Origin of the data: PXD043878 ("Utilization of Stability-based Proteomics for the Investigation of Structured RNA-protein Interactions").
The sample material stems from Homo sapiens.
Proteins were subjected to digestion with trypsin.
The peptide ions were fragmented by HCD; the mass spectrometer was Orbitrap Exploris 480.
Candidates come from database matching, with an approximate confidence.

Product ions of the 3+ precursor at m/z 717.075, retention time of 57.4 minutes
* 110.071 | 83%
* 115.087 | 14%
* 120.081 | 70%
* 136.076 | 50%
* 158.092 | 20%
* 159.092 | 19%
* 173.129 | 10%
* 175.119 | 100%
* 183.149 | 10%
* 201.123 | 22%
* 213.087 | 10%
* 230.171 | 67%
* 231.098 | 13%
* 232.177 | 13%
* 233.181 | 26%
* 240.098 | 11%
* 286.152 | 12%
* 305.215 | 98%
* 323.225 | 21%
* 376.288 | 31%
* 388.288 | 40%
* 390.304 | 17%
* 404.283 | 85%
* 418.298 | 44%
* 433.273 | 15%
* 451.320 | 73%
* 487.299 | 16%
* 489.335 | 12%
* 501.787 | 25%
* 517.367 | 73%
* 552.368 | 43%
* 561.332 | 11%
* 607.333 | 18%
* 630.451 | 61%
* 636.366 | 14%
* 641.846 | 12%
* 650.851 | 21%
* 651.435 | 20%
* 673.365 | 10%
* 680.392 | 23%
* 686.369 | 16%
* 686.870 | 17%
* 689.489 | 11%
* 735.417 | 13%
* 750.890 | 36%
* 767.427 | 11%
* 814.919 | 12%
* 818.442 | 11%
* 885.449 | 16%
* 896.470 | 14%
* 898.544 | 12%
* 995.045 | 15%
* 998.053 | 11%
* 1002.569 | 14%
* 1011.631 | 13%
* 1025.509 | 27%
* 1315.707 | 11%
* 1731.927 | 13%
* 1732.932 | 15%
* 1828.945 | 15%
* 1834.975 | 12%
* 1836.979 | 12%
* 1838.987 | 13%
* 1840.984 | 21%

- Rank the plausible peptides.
  (tmtpro)-IFDSEEILAGYK(tmtpro)R
Match confidence: confident, 99%

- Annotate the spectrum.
  m/z 120.081: immonium F
m/z 136.076: immonium Y
m/z 158.092: y1-NH3
m/z 175.119: y1
m/z 305.215: tag ion
m/z 390.304: a1
m/z 418.298: b1
m/z 680.392: b3
m/z 735.417: y10²⁺
m/z 767.427: b4
m/z 896.470: b5
m/z 898.544: y5
m/z 1011.631: y6
m/z 1025.509: b6
m/z 1731.927: y12
m/z 1732.932: y12 isotope

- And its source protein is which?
  Asparagine--tRNA ligase, cytoplasmic (NARS1, O43776), residues 479 to 491.